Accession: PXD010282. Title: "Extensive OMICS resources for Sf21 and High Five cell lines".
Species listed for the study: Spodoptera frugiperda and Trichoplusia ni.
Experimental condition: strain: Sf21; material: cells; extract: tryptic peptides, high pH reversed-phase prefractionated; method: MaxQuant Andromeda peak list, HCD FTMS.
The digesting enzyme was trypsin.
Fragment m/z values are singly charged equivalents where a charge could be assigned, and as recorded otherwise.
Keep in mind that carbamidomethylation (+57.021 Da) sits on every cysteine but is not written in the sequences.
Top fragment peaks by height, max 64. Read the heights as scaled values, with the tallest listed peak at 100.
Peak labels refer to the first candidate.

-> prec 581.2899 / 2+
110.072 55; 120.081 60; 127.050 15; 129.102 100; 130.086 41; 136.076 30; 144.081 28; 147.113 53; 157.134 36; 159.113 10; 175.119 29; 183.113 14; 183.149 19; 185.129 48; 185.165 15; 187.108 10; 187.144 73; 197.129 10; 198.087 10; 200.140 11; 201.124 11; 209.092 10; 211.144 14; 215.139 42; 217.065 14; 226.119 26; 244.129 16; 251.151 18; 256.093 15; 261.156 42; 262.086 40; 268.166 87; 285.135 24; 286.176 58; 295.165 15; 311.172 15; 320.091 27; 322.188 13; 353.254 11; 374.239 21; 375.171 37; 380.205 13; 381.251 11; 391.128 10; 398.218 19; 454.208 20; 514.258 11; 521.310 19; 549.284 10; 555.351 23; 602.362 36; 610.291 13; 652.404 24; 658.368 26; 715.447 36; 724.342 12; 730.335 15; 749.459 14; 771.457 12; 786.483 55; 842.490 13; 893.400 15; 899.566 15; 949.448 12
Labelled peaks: y1 = 147.113 | y2 = 261.156 | y3 = 374.239 | y4 = 521.310 | y5 = 658.368 | y6 = 771.457 | y7 = 842.490 | b3 = 320.091 | b4 = 391.128 | y1-H2O = 129.102 | y1-NH3 = 130.086 | y2-NH3 = 244.129 | b3-CH4SO = 256.093 | b7-CH4SO = 724.342 | internal ALH = 322.188 | internal LHF = 398.218 | Imm-H = 110.072 | Imm-F = 120.081
First choice: GDM[Oxidation]ALHFLNK - very strong, 99%
Modified residues: oxidation on M3
Bond coverage: 7 of 9
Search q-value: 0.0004
Measured neutral mass: 1160.565 Da
Residues the ladder does not order: G1-M3